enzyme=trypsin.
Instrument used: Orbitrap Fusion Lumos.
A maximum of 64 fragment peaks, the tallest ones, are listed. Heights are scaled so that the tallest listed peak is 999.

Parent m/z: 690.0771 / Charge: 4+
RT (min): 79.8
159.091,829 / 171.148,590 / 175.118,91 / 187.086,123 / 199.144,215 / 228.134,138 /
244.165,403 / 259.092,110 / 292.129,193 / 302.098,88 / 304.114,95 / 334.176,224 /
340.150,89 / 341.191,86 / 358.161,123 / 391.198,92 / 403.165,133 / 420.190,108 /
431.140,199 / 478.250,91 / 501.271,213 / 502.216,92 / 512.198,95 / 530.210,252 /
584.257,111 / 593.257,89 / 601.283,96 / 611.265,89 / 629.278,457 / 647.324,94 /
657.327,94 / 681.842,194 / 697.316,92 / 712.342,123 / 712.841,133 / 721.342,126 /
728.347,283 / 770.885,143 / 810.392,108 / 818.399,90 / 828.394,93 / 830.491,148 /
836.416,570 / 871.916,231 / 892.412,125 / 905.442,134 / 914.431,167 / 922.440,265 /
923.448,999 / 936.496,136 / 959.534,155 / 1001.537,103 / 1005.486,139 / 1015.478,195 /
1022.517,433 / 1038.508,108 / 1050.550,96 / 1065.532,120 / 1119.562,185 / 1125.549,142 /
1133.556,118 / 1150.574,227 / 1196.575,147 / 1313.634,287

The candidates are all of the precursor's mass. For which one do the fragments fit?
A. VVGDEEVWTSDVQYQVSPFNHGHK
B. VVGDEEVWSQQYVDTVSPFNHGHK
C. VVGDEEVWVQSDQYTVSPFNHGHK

Selected: A, VVGDEEVWTSDVQYQVSPFNHGHK. Tally of matched b and y ions: 18 for A, 11 for B and 11 for C.

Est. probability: 0.99
Ions assigned: 159.091 is W immonium, 171.148 is a2, 199.144 is b2, 228.134 is int(VQ), 259.092 is int(EE), 292.129 is int(QY), 302.098 is int(GDE), 304.114 is int(TSD), 340.150 is int(EEV-H2O), 341.191 is y3, 358.161 is int(EEV), 391.198 is int(VQY), 420.190 is int(QYQ), 431.140 is int(GDEE), 478.250 is y4, 601.283 is a6, 611.265 is b6-H2O, 629.278 is b6, 657.327 is y11^2+, 712.342 is y12-H2O^2+, 712.841 is y12-NH3^2+, 721.342 is y12^2+, 728.347 is b7, 770.885 is y13^2+, 828.394 is y14^2+, 836.416 is y7, 871.916 is y15^2+, 905.442 is y8-H2O, 914.431 is b8, 922.440 is y16^2+, 923.448 is y8, 1005.486 is y9-NH3, 1015.478 is b9, 1022.517 is y9, 1133.556 is y10-NH3, 1150.574 is y10, 1313.634 is y11